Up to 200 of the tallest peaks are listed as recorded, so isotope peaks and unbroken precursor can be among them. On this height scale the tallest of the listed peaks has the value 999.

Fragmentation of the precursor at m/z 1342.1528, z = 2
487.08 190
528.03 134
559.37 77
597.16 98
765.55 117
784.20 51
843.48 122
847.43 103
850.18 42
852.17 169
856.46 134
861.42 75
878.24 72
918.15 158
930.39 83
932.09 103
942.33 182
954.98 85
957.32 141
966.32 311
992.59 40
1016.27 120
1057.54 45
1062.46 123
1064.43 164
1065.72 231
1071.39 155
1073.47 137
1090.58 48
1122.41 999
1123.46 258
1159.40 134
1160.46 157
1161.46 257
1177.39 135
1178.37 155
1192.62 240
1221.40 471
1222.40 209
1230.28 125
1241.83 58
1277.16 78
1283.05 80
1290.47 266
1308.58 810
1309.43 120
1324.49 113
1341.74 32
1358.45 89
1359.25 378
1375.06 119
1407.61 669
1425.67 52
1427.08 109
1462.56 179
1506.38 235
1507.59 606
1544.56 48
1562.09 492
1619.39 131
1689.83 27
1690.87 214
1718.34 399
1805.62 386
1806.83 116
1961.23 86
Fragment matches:
- y8, 966.32
- y10 +GV, 1122.41
- y11 +V, 1221.40
- y12 +S, 1308.58
- y13 +V, 1407.61
- y16 +AIV, 1690.87
- y17 +D, 1805.62
- b8, 878.24
- b10 +DA, 1064.43
- b11 +I, 1177.39
- b14 +VVS, 1462.56
- y12-H2O, 1290.47
- b8-NH3, 861.42
- b11-H2O, 1159.40
- b11-NH3, 1160.46
- b13-NH3, 1358.45
- b15-NH3, 1544.56
- a8, 850.18
- a17, 1689.83
- y10 isotope, 1123.46
- y11 isotope, 1222.40
- y12 isotope, 1309.43
Peptide candidates:
1. GEDEYANVDAIVVSVGVDEEIVYAK	0.90
Mods: none
Chemical formula: C118H183N27O44
Precursor error: -0.1 ppm
Organism: Homo sapiens
Observed mass: 2682.291 Da

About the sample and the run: Species: Homo sapiens. Sample details: strain: MCF-7; material: cells; extract: immunoprecipitate, in-gel trypsin digest. Protease: trypsin. Fragment m/z values are accurate only to about 0.5.